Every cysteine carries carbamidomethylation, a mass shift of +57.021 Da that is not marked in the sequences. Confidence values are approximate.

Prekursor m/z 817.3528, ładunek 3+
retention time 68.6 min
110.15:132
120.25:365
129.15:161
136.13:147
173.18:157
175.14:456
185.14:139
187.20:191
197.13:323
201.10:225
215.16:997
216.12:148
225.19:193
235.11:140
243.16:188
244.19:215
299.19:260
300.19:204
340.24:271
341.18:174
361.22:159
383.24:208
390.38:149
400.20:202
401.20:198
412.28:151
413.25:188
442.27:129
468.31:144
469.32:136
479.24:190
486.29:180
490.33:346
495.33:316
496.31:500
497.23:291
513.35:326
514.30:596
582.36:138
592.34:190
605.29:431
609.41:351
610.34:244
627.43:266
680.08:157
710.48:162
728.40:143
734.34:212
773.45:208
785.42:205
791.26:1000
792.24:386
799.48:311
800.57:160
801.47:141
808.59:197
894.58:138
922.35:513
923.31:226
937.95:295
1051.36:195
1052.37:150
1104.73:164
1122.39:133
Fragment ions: y1 +R at 175.14 | y3 +AD at 361.22 | y4 +E at 490.33 | y5 +D at 605.29 | y6 +E at 734.34 | y7 +G at 791.26 | y8 +M at 922.35 | y9 +E at 1051.36 | y10 +A at 1122.39 | y20^2+ at 1104.73 | b2 +EI at 243.16 | b9^2+ at 514.30 | b2-H2O at 225.19 | b3-H2O at 340.24 | a2 at 215.16 | Imm-H at 110.15 | Imm-F at 120.25 | y7 13C at 792.24 | y8 13C at 923.31 | y9 13C at 1052.37
Plausible peptides:
* EIDFGNTHLAETAEMGEDEADR [very high]
Calculated mass: 2449.0340 Da; Mass error: +1.1 ppm; Matched intensity: 44%; Backbone bonds with an ion: 11 of 21; Protein's organism: Salmonella phage; Precursor neutral mass: 2449.037 Da; Stretches of unproven order: E1-I2, D3-L9, A10-T12, A20-D21

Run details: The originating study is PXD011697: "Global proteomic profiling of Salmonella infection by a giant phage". Source species: Salmonella phage SPN3US. Sample details: material: cells; medium: M9CA medium with glucose. Proteins were digested with trypsin. Analysis was carried out on Orbitrap Fusion Lumos. Fragment tolerance: 0.5 m/z.